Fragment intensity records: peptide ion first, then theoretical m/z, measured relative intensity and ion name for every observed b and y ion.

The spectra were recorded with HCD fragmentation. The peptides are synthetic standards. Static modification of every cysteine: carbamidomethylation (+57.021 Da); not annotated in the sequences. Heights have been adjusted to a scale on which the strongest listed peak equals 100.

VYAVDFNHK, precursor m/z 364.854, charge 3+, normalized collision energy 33
147.113 62 y1
263.139 17 b2
273.145 9 y4(2+)
284.172 60 y2
330.659 6 y5(2+)
380.193 10 y6(2+)
398.215 28 y3
545.283 42 y4
660.310 100 y5
759.378 36 y6
830.416 24 y7

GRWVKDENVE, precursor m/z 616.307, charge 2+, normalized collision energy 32
148.060 16 y1
214.130 10 b2
247.129 24 y2
371.703 9 b6(2+)
400.209 15 b3
436.225 29 b7(2+)
493.246 49 b8(2+)
499.278 100 b4
542.780 57 b9(2+)
627.373 37 b5
733.336 8 y6
742.399 40 b6
871.442 43 b7
985.485 41 b8

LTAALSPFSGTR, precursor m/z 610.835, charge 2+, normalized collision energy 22
215.139 20 b2
286.176 6 b3
332.674 2 y6(2+)
333.188 2 y3
357.213 37 b4
376.190 1 y7(2+)
420.220 2 y4
432.732 3 y8(2+)
470.297 28 b5
503.769 17 y10(2+)
554.293 8 y11(2+)
557.329 13 b6
567.289 2 y5
664.341 70 y6
751.373 100 y7
864.457 45 y8
935.495 21 y9
1006.532 37 y10
1107.579 3 y11

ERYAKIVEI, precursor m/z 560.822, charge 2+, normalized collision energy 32
132.102 15 y1
261.145 19 y2
286.151 8 b2
324.677 3 b5(2+)
360.213 12 y3
381.219 36 b6(2+)
430.753 44 b7(2+)
449.214 3 b3
473.297 2 y4
495.274 42 b8(2+)
496.300 10 y8(2+)
520.251 31 b4
648.346 100 b5
761.430 78 b6
860.499 78 b7
989.541 17 b8

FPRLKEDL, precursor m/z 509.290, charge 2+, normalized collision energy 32
132.102 29 y1
247.129 32 y2
321.708 6 b5(2+)
386.229 34 b6(2+)
401.230 12 b3
435.756 44 y7(2+)
443.743 100 b7(2+)
504.266 6 y4
514.314 8 b4
617.350 6 y5
642.409 49 b5
771.451 38 b6
773.452 14 y6
870.504 44 y7
886.478 21 b7

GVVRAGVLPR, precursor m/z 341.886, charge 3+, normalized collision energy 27
157.097 3 b2
175.119 4 y1
272.172 10 y2
384.746 5 y7(2+)
385.256 6 y3
434.280 100 y8(2+)
483.304 2 b5
483.814 1 y9(2+)
484.324 2 y4
540.325 3 b6
541.346 2 y5
612.383 4 y6
639.394 4 b7